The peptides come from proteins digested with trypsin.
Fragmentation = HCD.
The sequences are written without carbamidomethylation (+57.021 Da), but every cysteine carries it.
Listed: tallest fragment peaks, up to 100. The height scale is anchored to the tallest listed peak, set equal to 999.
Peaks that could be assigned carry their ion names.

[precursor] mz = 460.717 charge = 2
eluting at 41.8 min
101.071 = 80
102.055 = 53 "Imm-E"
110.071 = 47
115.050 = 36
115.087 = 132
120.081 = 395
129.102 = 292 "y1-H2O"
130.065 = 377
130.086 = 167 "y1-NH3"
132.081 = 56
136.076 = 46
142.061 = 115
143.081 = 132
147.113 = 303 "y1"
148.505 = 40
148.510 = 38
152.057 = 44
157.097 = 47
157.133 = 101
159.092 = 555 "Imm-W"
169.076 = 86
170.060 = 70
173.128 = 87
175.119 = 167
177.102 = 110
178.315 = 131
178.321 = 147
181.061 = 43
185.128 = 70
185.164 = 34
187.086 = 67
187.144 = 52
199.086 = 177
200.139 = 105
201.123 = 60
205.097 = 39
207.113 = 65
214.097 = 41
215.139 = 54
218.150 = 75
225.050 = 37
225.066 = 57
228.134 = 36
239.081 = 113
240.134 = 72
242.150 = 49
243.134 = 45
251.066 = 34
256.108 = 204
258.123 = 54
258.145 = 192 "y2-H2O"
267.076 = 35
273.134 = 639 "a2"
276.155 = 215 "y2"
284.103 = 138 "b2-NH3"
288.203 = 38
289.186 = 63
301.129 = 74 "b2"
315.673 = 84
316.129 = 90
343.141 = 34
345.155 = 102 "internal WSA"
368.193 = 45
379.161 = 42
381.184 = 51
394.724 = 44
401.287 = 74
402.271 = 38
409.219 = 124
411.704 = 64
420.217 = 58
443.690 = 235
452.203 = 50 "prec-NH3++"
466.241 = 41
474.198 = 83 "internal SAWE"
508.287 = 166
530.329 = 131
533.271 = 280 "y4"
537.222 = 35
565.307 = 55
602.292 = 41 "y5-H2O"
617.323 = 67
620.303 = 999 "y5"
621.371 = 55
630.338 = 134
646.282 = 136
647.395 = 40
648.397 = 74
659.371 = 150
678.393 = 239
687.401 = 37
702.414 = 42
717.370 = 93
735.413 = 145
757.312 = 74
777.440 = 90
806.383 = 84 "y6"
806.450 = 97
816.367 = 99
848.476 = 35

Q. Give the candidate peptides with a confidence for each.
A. NWSAWEK [0.98]

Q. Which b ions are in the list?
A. b2.

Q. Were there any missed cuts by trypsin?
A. None present.

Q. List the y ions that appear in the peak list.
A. y1, y2, y4, y5 and y6.